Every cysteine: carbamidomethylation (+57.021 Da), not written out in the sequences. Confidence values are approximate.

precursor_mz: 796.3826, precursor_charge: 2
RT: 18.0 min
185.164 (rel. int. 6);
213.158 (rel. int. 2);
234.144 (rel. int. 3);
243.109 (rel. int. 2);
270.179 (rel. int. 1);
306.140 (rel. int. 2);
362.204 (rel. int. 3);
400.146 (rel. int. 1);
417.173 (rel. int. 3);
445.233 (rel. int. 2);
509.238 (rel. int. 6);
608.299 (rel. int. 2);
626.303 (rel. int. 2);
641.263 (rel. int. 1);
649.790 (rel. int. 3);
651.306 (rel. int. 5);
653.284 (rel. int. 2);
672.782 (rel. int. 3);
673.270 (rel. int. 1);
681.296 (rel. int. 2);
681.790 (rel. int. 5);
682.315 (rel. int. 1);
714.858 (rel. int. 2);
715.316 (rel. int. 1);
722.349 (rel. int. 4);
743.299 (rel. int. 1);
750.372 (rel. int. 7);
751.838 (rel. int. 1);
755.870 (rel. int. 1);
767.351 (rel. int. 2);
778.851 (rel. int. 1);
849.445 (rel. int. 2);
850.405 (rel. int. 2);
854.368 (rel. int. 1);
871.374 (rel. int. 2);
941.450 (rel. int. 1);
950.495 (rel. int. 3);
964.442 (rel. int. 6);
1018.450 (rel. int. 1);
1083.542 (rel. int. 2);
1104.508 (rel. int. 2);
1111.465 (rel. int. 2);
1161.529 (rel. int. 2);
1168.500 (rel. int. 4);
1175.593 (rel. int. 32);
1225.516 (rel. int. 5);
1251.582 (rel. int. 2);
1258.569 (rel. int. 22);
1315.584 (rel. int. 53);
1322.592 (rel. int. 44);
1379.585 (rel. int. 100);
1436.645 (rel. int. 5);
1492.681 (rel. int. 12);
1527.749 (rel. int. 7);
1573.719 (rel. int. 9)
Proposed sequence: VIGPGGM[Oxidation]NQNVM[Oxidation]QSK, confident, 99%
Monoisotopic mass: 1590.7494 Da
Precursor error: +0.8 ppm
Share of listed intensity explained: 55%
Backbone bonds with an ion: 13 of 14
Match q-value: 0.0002
Fragment assignments: 234.144: y2 +SK, 362.204: y3 +Q, 509.238: y4 +M[Oxidation], 608.299: y5 +V, 722.349: y6 +N, 850.405: y7 +Q, 964.442: y8 +N, 1111.465: y9 +M[Oxidation], 1168.500: y10 +G, 1225.516: y11 +G, 1322.592: y12 +P, 1379.585: y13 +G, 1492.681: y14 +I, 213.158: b2 +VI, 270.179: b3 +G, 1083.542: b11, 1104.508: y10-CH4SO, 1161.529: y11-CH4SO, 653.284: y12-NH3^2, 681.296: y13-H2O^2, 681.790: y13-NH3^2, 185.164: a2, 243.109: internal-NQ

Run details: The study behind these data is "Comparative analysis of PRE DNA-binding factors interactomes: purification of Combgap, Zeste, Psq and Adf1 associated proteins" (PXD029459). The sample was taken from Drosophila melanogaster. The protease used was trypsin. Instrument: Orbitrap Fusion Lumos.